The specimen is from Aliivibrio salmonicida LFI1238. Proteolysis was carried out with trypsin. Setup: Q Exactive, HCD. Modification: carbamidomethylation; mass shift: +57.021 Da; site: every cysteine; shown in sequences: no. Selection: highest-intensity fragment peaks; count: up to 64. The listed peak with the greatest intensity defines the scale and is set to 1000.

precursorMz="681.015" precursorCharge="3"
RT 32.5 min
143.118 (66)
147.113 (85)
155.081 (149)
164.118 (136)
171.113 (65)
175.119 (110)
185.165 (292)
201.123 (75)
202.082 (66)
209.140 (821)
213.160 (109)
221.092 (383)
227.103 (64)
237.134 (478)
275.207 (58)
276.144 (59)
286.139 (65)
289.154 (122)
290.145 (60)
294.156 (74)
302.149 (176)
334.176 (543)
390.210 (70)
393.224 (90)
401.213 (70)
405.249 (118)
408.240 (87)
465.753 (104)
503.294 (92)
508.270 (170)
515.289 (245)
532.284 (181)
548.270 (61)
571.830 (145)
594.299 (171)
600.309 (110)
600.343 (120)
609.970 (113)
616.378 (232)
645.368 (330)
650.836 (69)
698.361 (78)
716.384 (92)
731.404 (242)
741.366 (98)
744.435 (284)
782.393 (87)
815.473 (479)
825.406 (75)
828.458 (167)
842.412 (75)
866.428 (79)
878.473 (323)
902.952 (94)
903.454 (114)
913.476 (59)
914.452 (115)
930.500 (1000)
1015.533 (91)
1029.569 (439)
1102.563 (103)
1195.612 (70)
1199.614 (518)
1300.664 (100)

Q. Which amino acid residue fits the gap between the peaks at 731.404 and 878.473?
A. They sit 147.069 apart, and that matches phenylalanine (F) (residue mass 147.068).

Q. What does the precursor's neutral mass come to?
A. First m/z − 1.00728, then × 3: 2040.023 Da.

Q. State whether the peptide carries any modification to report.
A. No, none.

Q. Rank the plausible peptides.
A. HVGVSNFTPSHFDLLQSR
Posterior probability: 99%

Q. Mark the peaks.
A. 175.119 [y1], 390.210 [y3], 503.294 [y4], 616.378 [y5], 731.404 [y6], 878.473 [y7], 1015.533 [y8], 508.270 [y8++], 1102.563 [y9], 1199.614 [y10], 600.309 [y10++], 1300.664 [y11], 650.836 [y11++], 902.952 [y16++], 237.134 [b2], 294.156 [b3], 393.224 [b4], 594.299 [b6], 741.366 [b7], 842.412 [b8], 276.144 [b3-H2O], 209.140 [a2], 286.139 [TPS internal], 903.454 [y16++ 13C]
Likely interfering peptide: YGLVDAVLNKRD [z=2] - 221.092 [b2], 290.145 [y2], 334.176 [b3], 532.284 [y4], 548.270 [b5], 645.368 [y5], 744.435 [y6], 815.473 [y7], 930.500 [y8], 1029.569 [y9]